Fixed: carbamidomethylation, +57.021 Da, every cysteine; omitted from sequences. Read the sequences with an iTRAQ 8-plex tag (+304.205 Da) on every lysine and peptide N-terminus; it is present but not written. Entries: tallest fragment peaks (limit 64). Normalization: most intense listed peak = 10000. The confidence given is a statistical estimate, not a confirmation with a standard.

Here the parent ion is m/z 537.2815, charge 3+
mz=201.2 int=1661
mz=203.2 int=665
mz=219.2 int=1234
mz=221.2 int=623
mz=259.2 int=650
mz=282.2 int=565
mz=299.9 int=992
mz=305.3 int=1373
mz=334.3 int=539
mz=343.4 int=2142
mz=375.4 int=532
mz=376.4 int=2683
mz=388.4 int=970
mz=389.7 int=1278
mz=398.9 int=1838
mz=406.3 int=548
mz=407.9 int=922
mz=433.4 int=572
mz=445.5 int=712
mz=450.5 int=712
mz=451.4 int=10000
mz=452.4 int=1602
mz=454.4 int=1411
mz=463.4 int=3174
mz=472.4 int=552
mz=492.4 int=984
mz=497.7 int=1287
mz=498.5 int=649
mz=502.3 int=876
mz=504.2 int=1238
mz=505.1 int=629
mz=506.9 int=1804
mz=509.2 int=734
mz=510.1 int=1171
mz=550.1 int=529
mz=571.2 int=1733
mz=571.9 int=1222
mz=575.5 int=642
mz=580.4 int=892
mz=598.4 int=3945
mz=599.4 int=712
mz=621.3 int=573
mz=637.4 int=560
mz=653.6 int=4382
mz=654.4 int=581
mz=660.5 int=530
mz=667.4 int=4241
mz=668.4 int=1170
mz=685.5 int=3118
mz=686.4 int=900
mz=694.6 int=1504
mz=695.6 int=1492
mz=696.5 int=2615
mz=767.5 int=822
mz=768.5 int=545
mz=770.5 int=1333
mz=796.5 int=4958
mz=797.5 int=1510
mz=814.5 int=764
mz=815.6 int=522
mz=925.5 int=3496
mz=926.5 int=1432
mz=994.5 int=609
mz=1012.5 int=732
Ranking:
#1 ASGFEESM(ox)K | very high, 99%
PTMs: oxidation on M8 | Monoisotopic mass: 1608.8279 Da | Matched intensity: 60% | Cleavages seen: 6 of 8 | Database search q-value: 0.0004 | Source protein: Pre-mRNA-processing-splicing factor 8 (Prpf8, G3V6H2) | Protein positions: 1506-1514 | Residues the ladder does not order: S2-F4
Peak assignments: 299.9 y2^2, 343.4 y3^2, 376.4 b1, 398.9 b5^2 or y4-H2O^2, 407.9 y4^2, 433.4 y1-H2O, 451.4 y1, 452.4 y1+i, 454.4 b6-H2O^2, 463.4 b6^2 or b2, 472.4 y5^2, 492.4 a3, 502.3 b3-H2O, 506.9 b7^2, 580.4 b8^2 or y2-H2O, 598.4 y2, 599.4 y2+i, 667.4 b4, 685.5 y3, 686.4 y3+i, 796.5 b5, 797.5 b5+i, 814.5 y4, 925.5 b6, 926.5 b6+i, 994.5 b7-H2O, 1012.5 b7

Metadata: Sample species: Rattus rattus. Conditions of this sample: material: INS-1E insulinoma cells; strain: INS-1E. Enzyme used for proteolysis: trypsin. For these measurements the instrument was LTQ Orbitrap Velos and fragmentation was done by CID. Fragments were measured at unit resolution, so match them within 0.5 m/z.